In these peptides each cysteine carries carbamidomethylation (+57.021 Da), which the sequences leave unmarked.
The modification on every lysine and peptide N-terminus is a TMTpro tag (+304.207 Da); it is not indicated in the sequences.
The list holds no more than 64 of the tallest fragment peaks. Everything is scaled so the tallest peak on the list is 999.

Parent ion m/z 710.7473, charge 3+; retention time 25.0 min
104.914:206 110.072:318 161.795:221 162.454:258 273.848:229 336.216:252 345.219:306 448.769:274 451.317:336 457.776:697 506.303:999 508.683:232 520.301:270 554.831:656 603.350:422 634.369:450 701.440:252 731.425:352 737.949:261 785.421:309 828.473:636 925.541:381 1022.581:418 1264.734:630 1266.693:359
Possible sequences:
1. RIDQPPPPPPPPPPAPR: confident, 99%
Modified residues: only the fixed ones
Mass error: +6.1 ppm
Share of listed intensity explained: 60%
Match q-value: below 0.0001
From protein: Disabled homolog 2-interacting protein (Dab2ip, Q3UHC7)
Protein positions: 916-932
Peaks accounted for: 336.216 is b3-H2O++ | 345.219 is b3++ | 448.769 is b5-H2O++ | 457.776 is b5++ | 506.303 is b6++ | 554.831 is b7++ | 603.350 is b8++ | 634.369 is y6 | 731.425 is y7 | 828.473 is y8 | 925.541 is y9 | 1022.581 is y10

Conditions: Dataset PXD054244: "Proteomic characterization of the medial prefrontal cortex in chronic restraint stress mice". The sample material stems from Mus musculus. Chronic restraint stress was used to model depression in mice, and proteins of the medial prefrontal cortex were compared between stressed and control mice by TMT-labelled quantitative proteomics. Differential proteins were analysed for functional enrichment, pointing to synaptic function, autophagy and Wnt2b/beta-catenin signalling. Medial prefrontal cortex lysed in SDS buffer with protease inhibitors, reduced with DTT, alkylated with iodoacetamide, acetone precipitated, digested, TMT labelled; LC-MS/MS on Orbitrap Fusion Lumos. Conditions of this sample: material: medial prefrontal cortex. Enzyme: trypsin. Instrument for these spectra: Orbitrap Fusion Lumos.